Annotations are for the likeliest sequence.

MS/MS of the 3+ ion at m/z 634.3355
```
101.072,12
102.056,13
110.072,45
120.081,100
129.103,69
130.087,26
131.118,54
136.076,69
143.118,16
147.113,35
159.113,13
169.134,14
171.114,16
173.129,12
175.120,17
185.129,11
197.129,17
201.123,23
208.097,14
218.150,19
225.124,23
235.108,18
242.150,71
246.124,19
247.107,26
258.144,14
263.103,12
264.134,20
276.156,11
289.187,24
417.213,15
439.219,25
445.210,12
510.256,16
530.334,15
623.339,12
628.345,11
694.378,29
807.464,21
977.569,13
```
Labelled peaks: y1 = 147.113, y2 = 218.150, y3 = 289.187, y6 = 530.334, b2 = 242.150, y1-H2O = 129.103, y1-NH3 = 130.087, y2-NH3 = 201.123, b2-NH3 = 225.124, imm(Q) = 101.072, imm(E) = 102.056, imm(H) = 110.072, imm(F) = 120.081
Top candidate: LQVTASHGMAEFVAAVAAK
Confidence: 90%
Calculated monoisotopic mass: 1899.9877 Da
Precursor mass error: -1.6 ppm
Explained intensity: 47%
Bonds covered: 5 of 18
Source protein: Mitochondrial ribosomal protein subunit S4 (NCU10311, A7UXE7)
Residues: 502-520
Protein's organism: Neurospora crassa
Observed mass: 1899.985 Da
Stretches of unproven order: L1-Q2, V3-V13, A14-V16

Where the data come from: organism=Neurospora crassa. Proteins were subjected to digestion with trypsin. Analysis was carried out on Q Exactive.